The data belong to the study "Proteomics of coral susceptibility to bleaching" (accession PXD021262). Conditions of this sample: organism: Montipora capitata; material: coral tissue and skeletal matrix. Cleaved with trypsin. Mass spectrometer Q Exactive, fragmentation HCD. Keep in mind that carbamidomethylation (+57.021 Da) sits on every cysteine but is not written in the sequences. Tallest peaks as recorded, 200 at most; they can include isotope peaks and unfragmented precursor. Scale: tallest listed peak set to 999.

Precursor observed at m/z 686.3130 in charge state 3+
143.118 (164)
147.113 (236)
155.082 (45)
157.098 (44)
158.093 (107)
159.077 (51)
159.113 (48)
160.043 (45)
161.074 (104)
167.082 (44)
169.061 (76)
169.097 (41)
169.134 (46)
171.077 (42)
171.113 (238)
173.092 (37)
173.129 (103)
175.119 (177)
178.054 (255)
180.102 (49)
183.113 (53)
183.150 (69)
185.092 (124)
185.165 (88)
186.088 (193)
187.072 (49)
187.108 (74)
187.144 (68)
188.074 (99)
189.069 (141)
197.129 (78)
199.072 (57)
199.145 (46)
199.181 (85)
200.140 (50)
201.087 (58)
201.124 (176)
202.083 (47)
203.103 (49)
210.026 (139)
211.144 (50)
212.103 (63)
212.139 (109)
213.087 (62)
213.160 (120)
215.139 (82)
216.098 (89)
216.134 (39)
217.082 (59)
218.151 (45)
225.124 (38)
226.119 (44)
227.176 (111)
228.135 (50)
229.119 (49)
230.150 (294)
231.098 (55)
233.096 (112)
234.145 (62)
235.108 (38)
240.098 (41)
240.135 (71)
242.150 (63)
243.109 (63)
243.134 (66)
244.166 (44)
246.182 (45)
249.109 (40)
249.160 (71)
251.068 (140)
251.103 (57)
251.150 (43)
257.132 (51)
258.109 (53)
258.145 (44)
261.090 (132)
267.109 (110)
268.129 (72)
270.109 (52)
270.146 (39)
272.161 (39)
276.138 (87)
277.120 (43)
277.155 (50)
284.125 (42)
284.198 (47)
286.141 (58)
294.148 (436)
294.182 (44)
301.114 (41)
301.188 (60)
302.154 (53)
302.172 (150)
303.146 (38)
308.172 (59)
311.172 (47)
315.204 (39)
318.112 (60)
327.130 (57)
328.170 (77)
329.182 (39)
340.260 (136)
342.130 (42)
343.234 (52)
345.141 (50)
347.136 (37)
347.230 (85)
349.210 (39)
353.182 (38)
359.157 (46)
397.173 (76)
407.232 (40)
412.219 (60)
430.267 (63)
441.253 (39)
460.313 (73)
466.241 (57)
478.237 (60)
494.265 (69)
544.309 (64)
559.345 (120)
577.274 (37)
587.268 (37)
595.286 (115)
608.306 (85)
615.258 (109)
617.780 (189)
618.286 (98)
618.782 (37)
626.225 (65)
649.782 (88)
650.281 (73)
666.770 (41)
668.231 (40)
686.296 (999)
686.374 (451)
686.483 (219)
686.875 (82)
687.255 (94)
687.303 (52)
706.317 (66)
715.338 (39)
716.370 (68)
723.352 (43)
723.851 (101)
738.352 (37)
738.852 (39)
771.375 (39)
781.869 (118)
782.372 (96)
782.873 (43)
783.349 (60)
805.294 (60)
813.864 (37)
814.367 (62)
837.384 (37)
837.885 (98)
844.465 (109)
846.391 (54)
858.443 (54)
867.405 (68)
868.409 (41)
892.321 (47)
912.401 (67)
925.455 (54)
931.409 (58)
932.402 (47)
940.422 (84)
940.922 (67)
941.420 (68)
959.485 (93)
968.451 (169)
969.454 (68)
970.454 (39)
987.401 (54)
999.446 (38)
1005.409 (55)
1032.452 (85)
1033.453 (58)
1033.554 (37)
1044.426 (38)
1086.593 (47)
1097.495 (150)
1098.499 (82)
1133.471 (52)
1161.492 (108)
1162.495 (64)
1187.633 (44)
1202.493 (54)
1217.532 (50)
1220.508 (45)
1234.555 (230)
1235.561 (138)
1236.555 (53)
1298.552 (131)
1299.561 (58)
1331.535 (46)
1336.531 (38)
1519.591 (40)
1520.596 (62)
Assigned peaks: 143.12: a2 | 147.11: y1 | 171.11: b2 | 230.15: y2-CH4SO | 276.14: y2-H2O | 277.12: y2-NH3 | 294.15: y2 | 302.15: b3 | 343.23: y3-CH4SO | 407.23: y3 | 430.27: y4-CH4SO | 494.27: y4 | 544.31: y5-CH4SO | 608.31: y5 | 617.78: y10-CH4SO++ | 618.29: y10-CH4SO++ 13C | 618.78: y10-CH4SO++ 13C2 | 649.78: y10++ | 650.28: y10++ 13C | 706.32: y11++ | 771.38: y6 | 781.87: y14-CH4SO++ | 782.37: y14-CH4SO++ 13C | 782.87: y14-CH4SO++ 13C2 | 813.86: y14++ | 814.37: y14++ 13C | 867.41: y7-CH4SO | 868.41: y7-CH4SO 13C | 931.41: y7 | 968.45: y8-CH4SO | 969.45: y8-CH4SO 13C | 970.45: y8-CH4SO 13C2 | 1032.45: y8 | 1033.45: y8 13C | 1097.50: y9-CH4SO | 1098.50: y9-CH4SO 13C | 1161.49: y9 | 1162.50: y9 13C | 1234.56: y10-CH4SO | 1235.56: y10-CH4SO 13C | 1236.56: y10-CH4SO 13C2 | 1298.55: y10 | 1299.56: y10 13C
Matches:
1) LGMESAGIHETCYNSIM[Oxidation]K (99%)
Monoisotopic mass: 2055.9064 Da
Precursor error: +5.2 ppm
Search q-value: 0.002